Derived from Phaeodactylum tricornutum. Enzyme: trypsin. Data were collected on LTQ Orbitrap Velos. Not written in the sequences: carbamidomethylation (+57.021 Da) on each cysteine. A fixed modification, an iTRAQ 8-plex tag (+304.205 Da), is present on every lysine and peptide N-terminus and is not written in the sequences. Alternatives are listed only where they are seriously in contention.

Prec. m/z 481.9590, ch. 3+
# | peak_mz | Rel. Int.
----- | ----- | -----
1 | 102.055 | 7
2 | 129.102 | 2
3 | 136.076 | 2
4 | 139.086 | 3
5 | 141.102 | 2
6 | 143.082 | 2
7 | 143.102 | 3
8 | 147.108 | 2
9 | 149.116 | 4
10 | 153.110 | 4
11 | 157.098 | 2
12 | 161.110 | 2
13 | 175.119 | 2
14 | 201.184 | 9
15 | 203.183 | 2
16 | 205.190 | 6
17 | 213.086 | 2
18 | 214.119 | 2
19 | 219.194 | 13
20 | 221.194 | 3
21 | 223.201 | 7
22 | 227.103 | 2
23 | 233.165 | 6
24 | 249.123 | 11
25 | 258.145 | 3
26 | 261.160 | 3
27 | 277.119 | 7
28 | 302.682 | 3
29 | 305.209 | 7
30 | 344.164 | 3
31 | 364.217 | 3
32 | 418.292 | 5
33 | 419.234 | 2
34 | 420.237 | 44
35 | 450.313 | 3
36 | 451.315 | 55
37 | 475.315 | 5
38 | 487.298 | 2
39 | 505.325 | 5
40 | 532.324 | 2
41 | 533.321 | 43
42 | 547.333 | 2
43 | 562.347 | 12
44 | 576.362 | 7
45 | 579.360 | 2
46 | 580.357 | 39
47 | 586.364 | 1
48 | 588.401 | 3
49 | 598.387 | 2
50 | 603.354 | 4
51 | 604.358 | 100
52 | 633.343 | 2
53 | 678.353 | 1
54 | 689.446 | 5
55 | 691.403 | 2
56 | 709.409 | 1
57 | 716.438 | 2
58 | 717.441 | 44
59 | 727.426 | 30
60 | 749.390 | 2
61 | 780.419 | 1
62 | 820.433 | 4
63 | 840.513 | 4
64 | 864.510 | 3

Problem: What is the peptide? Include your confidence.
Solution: GLELFEK, probability 0.98

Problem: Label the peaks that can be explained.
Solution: y1 = 451.315 | y2 = 580.357 | y3 = 727.426 | y3++ = 364.217 | y4 = 840.513 | b2 = 475.315 | b3 = 604.358 | b4 = 717.441 | b5 = 864.510 | y2-H2O = 562.347 | y3-H2O = 709.409 | a3 = 576.362 | a4 = 689.446 | LF-CO internal = 233.165 | FE-CO internal = 249.123 | LF internal = 261.160 | FE internal = 277.119 | imm(E) = 102.055 | cleaved tag = 305.209

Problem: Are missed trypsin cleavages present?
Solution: None.